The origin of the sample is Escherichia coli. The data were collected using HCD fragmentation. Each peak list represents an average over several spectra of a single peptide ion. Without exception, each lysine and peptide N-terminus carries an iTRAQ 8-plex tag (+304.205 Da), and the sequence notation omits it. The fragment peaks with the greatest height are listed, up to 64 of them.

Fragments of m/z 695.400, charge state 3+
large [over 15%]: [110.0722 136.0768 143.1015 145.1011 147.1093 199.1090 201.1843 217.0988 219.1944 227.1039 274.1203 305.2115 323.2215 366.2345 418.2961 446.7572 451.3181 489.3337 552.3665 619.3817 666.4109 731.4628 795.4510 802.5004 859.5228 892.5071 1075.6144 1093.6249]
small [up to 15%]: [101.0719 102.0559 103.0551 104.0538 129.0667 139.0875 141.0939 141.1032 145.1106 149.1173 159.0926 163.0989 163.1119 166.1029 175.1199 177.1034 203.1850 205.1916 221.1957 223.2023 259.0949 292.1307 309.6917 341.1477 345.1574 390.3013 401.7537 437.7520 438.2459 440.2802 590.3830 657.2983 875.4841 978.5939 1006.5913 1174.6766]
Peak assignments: y(1) +K (451.3181) | y(2) +T (552.3665) | y(3) +N (666.4109) | y(4) +E (795.4510) | y(5) +P (892.5071) | y(5)^2 (446.7572) | b(1) +I (418.2961) | b(2) +A (489.3337) | b(4) +EL (731.4628) | b(5) +A (802.5004) | b(6) +G (859.5228) | b(7) +F (1006.5913) | b(8) +S (1093.6249) | y(5)-17 (875.4841) | y(5)-18^2 (437.7520) | y(5)-17^2 (438.2459) | b(8)-18 (1075.6144) | b(9)-18 (1174.6766) | a(1) (390.3013) | a(3) (590.3830) | a(7) (978.5939) | internal AG-28 (101.0719) | internal AG (129.0667) | internal PE-28 (199.1090) | internal PE (227.1039) | internal GFS-18 (274.1203) | internal GFS (292.1307) | internal PEN (341.1477) | imm. E (102.0559) | whole tag (305.2115)
First choice: IAELAGFSVPENTK, very high
Chemical formula: C80[13C]14H154N22[15N]2O28
Theoretical neutral mass: 2083.1775 Da
Source protein: Bifunctional aldehyde-alcohol dehydrogenase AdhE (adhE, P0A9Q7)
Residues: 304-317
Taxon: Escherichia coli
Order taken from the database: E3-L4